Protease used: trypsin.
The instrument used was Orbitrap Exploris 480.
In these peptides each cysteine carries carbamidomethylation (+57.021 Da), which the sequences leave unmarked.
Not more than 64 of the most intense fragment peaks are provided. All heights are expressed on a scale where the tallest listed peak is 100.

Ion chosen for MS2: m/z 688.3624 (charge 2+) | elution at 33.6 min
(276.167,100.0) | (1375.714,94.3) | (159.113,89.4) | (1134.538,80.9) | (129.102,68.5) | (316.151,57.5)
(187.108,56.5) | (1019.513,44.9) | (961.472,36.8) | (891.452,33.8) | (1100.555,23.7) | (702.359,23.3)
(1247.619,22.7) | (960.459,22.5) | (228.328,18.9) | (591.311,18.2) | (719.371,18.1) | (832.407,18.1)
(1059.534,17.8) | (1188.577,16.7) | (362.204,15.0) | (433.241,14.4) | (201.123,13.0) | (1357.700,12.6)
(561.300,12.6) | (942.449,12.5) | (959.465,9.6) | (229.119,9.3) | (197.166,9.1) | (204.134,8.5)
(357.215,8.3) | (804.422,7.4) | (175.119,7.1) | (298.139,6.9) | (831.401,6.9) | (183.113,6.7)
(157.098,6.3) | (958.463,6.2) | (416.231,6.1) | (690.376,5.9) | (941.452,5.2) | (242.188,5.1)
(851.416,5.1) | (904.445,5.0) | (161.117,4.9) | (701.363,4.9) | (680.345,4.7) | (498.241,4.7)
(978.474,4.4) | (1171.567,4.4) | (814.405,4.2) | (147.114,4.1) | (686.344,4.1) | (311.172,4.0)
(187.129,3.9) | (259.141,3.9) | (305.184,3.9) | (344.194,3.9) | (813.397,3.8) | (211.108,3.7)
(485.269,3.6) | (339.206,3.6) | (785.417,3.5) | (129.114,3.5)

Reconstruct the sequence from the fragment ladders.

Precursor record: m/z 688.3624 | charge 2+ | neutral mass 1374.710 Da.

y ladder, read from the C-terminal end, beginning with water plus a proton (19.018):
y1 175.119: +156.101 = R
y2 276.167: +101.048 = T
y? 591.311: +315.144 = an open gap
y? 690.376: +99.065 = V
y? 804.422: +114.046 = N
y? 891.452: +87.030 = S
y? 1019.513: +128.061 = a gap that could be Q, or A + G
y? 1134.538: +115.025 = D
y? 1247.619: +113.081 = L/I
From: last y ion; to: whole peptide (MH+); difference: 128.10 = K

Here is the b series, read from the N-terminus and starting from a proton (1.007):
b2 242.188: +241.181 = a gap that could be K + L/I
b3 357.215: +115.027 = D
b? 485.269: +128.054 = a gap that could be Q, or A + G
b? 686.344: +201.075 = a gap that could be N + S
b? 785.417: +99.073 = V
b? 1100.555: +315.138 = a gap that could be E + W
Subtract the last b ion from the whole peptide (MH+, less water): 257.15 = a gap that could be E + K, or R + T

That gives KLD<128.054>SNV<315.138>TR; these steps do not settle the rest. I and L are not distinguished.

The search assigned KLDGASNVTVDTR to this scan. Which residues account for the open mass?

Gap 128.054 -> GA (128.059)
Gap 315.138 -> TVD (315.143)
Whole peptide: calculated 1374.710 Da, measured 1374.710.

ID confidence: 0.99
Peak annotations:
175.119: y1
276.167: y2
591.311: y5
690.376: y6
804.422: y7
891.452: y8
1019.513: y10
1134.538: y11
1247.619: y12
242.188: b2
357.215: b3
485.269: b5
686.344: b7
785.417: b8
1100.555: b11
259.141: y2-17
339.206: b3-18
1375.714: parent
298.139: TVD-18 internal
316.151: TVD internal
129.114: imm(R)